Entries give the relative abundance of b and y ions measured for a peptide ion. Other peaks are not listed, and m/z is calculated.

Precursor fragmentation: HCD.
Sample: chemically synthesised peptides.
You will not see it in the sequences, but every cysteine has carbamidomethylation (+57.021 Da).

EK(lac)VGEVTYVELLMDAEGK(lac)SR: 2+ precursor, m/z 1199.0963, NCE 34
- 175.119 ... 29 "y1"
- 262.151 ... 14 "y2"
- 330.166 ... 86 "b2"
- 429.234 ... 33 "b3"
- 462.267 ... 5 "y3"
- 486.256 ... 14 "b4"
- 519.289 ... 50 "y4"
- 615.298 ... 16 "b5"
- 648.331 ... 15 "y5"
- 714.367 ... 9 "b6"
- 719.368 ... 100 "y6"
- 815.415 ... 6 "b7"
- 834.395 ... 41 "y7"
- 965.436 ... 68 "y8"
- 978.478 ... 6 "b8"
- 1078.520 ... 61 "y9"
- 1191.604 ... 59 "y10"
- 1320.646 ... 100 "y11"
- 1419.715 ... 70 "y12"
- 1582.778 ... 54 "y13"
- 1683.826 ... 84 "y14"
- 1782.894 ... 25 "y15"
- 1911.937 ... 7 "y16"
- 1968.958 ... 27 "y17"

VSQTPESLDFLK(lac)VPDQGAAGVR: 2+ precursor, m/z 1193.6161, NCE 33
- 175.119 ... 19 "y1"
- 416.214 ... 7 "b4"
- 530.305 ... 6 "y6"
- 658.363 ... 37 "y7"
- 870.443 ... 100 "y9"
- 969.511 ... 35 "y10"
- 1169.627 ... 35 "y11"
- 1282.711 ... 13 "y12"
- 1429.780 ... 20 "y13"
- 1544.807 ... 22 "y14"
- 1657.891 ... 10 "y15"
- 1971.018 ... 12 "y18"

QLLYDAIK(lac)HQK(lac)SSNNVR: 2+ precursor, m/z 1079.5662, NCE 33
- 175.119 ... 18 "y1"
- 242.150 ... 30 "b2"
- 274.187 ... 4 "y2"
- 355.234 ... 19 "b3"
- 388.230 ... 4 "y3"
- 502.273 ... 4 "y4"
- 571.289 ... 16 "y9++"
- 589.305 ... 11 "y5"
- 633.324 ... 3 "b5"
- 671.347 ... 14 "y10++"
- 676.337 ... 22 "y6"
- 704.361 ... 7 "b6"
- 727.889 ... 3 "y11++"
- 763.408 ... 14 "y12++"
- 820.921 ... 7 "y13++"
- 876.453 ... 31 "y7"
- 902.453 ... 12 "y14++"
- 958.995 ... 13 "y15++"
- 1004.512 ... 54 "y8"
- 1015.537 ... 4 "y16++"
- 1141.571 ... 100 "y9"
- 1154.620 ... 3 "b9"
- 1341.687 ... 74 "y10"
- 1454.771 ... 24 "y11"
- 1525.808 ... 28 "y12"
- 1640.835 ... 20 "y13"
- 1803.898 ... 19 "y14"
- 1916.982 ... 8 "y15"

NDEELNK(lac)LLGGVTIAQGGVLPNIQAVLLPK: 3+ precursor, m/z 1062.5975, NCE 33
- 147.113 ... 12 "y1"
- 230.077 ... 29 "b2"
- 244.166 ... 86 "y2"
- 285.205 ... 1 "y5++"
- 357.250 ... 20 "y3"
- 359.120 ... 24 "b3"
- 441.295 ... 1 "y8++"
- 458.206 ... 2 "b7++"
- 470.334 ... 18 "y4"
- 488.162 ... 35 "b4"
- 514.748 ... 2 "b8++"
- 546.842 ... 15 "y10++"
- 569.402 ... 11 "y5"
- 601.246 ... 18 "b5"
- 603.384 ... 3 "y11++"
- 628.312 ... 2 "b11++"
- 640.439 ... 13 "y6"
- 715.289 ... 14 "b6"
- 728.370 ... 1 "b13++"
- 768.498 ... 12 "y7"
- 881.582 ... 7 "y8"
- 915.405 ... 49 "b7"
- 995.625 ... 7 "y9"
- 1028.490 ... 27 "b8"
- 1092.678 ... 100 "y10"
- 1141.573 ... 18 "b9"
- 1198.595 ... 6 "b10"
- 1205.762 ... 30 "y11"
- 1255.616 ... 8 "b11"
- 1304.830 ... 6 "y12"
- 1354.685 ... 4 "b12"
- 1361.851 ... 9 "y13"
- 1418.873 ... 20 "y14"
- 1455.733 ... 2 "b13"
- 1546.932 ... 5 "y15"
- 1617.969 ... 7 "y16"
- 1881.955 ... 1 "b18"